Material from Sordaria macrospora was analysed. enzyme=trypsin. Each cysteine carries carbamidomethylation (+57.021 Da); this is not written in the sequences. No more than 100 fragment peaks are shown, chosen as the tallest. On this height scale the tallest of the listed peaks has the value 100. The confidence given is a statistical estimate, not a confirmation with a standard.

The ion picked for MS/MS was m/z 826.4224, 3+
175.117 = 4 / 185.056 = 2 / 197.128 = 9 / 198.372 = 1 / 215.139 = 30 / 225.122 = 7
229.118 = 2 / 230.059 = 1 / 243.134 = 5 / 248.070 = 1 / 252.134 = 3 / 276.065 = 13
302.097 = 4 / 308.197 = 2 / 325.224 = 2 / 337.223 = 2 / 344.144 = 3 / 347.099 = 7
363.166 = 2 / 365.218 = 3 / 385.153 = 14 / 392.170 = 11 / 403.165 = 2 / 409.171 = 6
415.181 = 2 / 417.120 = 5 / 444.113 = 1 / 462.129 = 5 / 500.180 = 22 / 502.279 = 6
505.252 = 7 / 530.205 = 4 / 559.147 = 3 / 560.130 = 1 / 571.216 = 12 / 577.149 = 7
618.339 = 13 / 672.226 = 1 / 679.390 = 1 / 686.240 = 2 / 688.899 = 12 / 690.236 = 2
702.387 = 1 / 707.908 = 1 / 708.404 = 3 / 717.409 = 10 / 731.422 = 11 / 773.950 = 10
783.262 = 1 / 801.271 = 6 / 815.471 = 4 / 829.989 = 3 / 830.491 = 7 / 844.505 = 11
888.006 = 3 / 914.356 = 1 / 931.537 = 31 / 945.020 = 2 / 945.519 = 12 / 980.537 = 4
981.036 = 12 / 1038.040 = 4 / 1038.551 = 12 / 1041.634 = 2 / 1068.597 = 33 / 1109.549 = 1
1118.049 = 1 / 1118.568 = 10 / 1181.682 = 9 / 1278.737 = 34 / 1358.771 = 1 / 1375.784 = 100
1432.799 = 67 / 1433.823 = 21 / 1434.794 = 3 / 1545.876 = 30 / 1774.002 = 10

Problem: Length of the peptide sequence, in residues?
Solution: Residues: 22.

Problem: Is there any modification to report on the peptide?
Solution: No modifications to list.

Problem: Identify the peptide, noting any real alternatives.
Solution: ELCDADDLLGPPLHSLILLGCR
How sure: 0.99

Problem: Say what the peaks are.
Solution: {"y1": 175.12, "a2": 215.14, "b2-18": 225.12, "internal-DL": 229.12, "b2": 243.13, "internal-CD-28": 248.07, "internal-GPP": 252.13, "internal-CD": 276.07, "internal-DAD": 302.10, "internal-PPL": 308.20, "internal-DDL": 344.14, "internal-CDA": 347.10, "internal-LGPP": 365.22, "b3-18": 385.15, "y3": 392.17, "b3": 403.17, "internal-ADDL": 415.18, "internal-CDAD": 462.13, "b4-18": 500.18, "y4": 505.25, "b5-18": 571.22, "y5": 618.34, "y12-18^2": 679.39, "b6-18": 686.24, "y13-18^2": 707.91, "y13-17^2": 708.40, "y6": 731.42, "b7-18": 801.27, "y15^2": 829.99, "y7": 844.51, "b8-18": 914.36, "y8": 931.54, "y17^2": 945.02, "y18^2": 980.54, "y19^2": 1038.04, "y9": 1068.60, "y20-17^2": 1109.55, "y10": 1181.68, "y11": 1278.74, "y12-17": 1358.77, "y12": 1375.78, "y13": 1432.80, "y14": 1545.88, "y16": 1774.00}

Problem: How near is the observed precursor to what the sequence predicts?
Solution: The m/z calculates to 826.4224, so the error is 0.0 ppm.

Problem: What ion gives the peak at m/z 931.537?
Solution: The ion y8 accounts for m/z 931.537: the last 8 residues (SLILLGCR), charge 1+.

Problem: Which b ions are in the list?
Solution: b2 and b3.

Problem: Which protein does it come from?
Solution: Diphthine methyl ester synthase (SMACR_00801, A0A8S8ZV38), residues 235 to 256.